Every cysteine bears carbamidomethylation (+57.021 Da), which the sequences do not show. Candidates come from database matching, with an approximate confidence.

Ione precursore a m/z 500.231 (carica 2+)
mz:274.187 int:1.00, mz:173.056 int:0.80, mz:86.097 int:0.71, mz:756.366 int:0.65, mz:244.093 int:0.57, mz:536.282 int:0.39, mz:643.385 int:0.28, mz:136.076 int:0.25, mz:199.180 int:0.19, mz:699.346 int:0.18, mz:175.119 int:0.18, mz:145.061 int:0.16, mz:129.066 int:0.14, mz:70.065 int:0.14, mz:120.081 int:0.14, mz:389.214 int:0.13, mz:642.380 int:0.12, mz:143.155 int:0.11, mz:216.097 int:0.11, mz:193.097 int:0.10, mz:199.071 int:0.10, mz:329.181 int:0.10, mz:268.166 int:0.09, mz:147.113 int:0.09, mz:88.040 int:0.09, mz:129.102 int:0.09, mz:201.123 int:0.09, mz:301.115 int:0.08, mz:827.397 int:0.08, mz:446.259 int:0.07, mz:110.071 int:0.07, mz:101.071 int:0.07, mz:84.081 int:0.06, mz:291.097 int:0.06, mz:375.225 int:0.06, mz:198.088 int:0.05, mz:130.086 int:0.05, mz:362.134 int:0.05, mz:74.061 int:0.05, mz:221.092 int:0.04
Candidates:
* DGAGYFDVR - confident, 99%
Calculated mass: 998.4458 Da | Share of listed intensity explained: 66% | Bonds covered: 7 of 8 | Taxon: Sordaria macrospora | Order taken from the database: D1-G2
What each peak is: {"a1": 88.040, "int. GA-CO": 101.071, "Imm-F": 120.081, "int. GA": 129.066, "Imm-Y": 136.076, "a2": 145.061, "b2": 173.056, "y1": 175.119, "int. GY-CO": 193.097, "a3": 216.097, "int. GY": 221.092, "b3": 244.093, "y2": 274.187, "b4": 301.115, "y3": 389.214, "y4": 536.282, "y5": 699.346, "y6": 756.366, "y7": 827.397}

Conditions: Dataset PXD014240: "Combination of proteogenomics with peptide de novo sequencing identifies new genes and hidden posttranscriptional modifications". Organism of origin: Sordaria macrospora. Sample details: strain: R19027 (wild type); genotype: wild type; genome: PRJNA391581; material: mycelium; time: 7 days; medium: BMM liquid medium; method: trypsin digestion, pH 8. The sample was digested using trypsin.